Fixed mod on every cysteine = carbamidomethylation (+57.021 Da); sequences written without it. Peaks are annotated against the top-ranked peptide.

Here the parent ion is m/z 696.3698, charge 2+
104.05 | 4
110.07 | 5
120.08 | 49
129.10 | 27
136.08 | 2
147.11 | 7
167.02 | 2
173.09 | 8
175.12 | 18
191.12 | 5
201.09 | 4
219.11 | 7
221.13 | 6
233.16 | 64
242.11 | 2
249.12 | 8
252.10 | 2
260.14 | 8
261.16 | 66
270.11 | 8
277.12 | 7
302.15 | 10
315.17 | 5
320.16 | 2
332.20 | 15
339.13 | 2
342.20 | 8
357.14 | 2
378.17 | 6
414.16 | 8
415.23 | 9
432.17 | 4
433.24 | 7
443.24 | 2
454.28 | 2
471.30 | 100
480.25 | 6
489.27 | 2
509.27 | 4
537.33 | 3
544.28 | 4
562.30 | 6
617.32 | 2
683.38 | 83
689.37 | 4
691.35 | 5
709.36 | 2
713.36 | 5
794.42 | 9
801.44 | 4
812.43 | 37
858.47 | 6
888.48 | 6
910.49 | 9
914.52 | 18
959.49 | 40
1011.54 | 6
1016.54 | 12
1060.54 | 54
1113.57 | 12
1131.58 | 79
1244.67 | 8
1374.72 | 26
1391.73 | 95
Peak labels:
ion	m/z
imm(F)	120.08
internal AT	173.09
y1	175.12
internal TF-CO	221.13
a2	233.16
internal TF	249.12
b2	261.16
internal FE	277.12
internal ATF-H2O	302.15
internal ATF	320.16
b3	332.20
y6^2+	342.20
internal TFE	378.17
b4-H2O	415.23
b4	433.24
y4-NH3	454.28
y4	471.30
y8^2+	480.25
internal PDPAK	509.27
b5-H2O	562.30
y6	683.38
b6-H2O	691.35
b6	709.36
y7-H2O	794.42
y7	812.43
y8	959.49
y9	1060.54
y10-H2O	1113.57
y10	1131.58
y11	1244.67
parent	1391.73
Match: FLATFEPDPAKR [0.99]
Monoisotopic mass: 1390.7245 Da
Error: +0.4 ppm
Intensity explained: 79%
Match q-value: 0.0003
Residues whose order the peaks leave open: P7-D8, P9-K11

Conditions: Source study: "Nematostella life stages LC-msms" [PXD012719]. The sample derives from Nematostella vectensis. Digestion of the proteins employed trypsin. Data were collected on Q Exactive. The software merged each recognised isotope cluster into one peak at charge 1.